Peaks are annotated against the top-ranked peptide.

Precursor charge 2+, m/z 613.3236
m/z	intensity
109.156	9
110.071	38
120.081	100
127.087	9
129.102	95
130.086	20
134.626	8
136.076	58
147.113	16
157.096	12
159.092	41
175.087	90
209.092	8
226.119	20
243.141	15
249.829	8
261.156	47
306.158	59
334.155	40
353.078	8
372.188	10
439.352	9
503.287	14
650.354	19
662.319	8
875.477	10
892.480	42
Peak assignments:
Imm-F: 120.081
y1-H2O: 129.102
y1-NH3: 130.086
y1: 147.113
Imm-W: 159.092
y4-H2O++: 243.141
y2: 261.156
a2: 306.158
b2: 334.155
y3-H2O: 372.188
y4: 503.287
y5: 650.354
y7-NH3: 875.477
y7: 892.480
Candidate peptides: {"FWNKFLENK": "99%"}
Modified residues: none; Matched intensity: 65%; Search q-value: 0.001; Species: Homo sapiens

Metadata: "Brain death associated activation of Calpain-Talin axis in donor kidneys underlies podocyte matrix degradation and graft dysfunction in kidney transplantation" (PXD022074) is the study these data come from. Derived from Homo sapiens. Sample conditions: run type: fraction series; material: kidney cortex biopsy, pooled; fraction: gel slice 21. The digest was prepared with trypsin. Acquisition was done on Q Exactive HF.